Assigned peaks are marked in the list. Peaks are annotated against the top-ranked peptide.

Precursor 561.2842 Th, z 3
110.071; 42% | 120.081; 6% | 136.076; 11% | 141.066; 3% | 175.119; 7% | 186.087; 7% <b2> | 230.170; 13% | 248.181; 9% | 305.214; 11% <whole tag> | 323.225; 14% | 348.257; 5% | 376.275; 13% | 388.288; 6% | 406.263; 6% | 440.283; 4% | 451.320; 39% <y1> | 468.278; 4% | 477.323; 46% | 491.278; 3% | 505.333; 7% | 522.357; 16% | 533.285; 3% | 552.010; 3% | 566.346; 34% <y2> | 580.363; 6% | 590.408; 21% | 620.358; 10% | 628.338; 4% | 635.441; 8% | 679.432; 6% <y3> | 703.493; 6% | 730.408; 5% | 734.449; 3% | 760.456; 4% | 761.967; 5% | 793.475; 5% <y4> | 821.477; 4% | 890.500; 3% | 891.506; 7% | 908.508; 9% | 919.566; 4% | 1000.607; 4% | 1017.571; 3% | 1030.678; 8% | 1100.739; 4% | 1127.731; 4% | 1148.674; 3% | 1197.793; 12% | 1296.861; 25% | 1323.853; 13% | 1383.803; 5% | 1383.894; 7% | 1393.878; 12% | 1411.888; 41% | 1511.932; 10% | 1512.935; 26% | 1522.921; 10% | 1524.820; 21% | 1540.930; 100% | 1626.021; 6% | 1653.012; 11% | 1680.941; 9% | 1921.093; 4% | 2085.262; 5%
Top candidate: ANAGEESVMNLDK(tmtpro) [highly likely]
PTMs: a TMTpro tag on K13
Calculated mass: 1680.8313 Da
Precursor error: -0.3 ppm
Share of listed intensity explained: 13%
Protein: Succinate dehydrogenase [ubiquinone] flavoprotein subunit, mitochondrial (Sdha, Q920L2)
Protein's organism: Rattus norvegicus
Measured neutral mass: 1680.831 Da
Residues whose order the peaks leave open: A1-N2, A3-M9

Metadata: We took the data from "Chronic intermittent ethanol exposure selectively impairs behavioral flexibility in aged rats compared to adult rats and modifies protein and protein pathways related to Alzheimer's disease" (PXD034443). The sample was taken from Rattus norvegicus. The proteins were cleaved with trypsin. Instrument for these spectra: Q Exactive HF.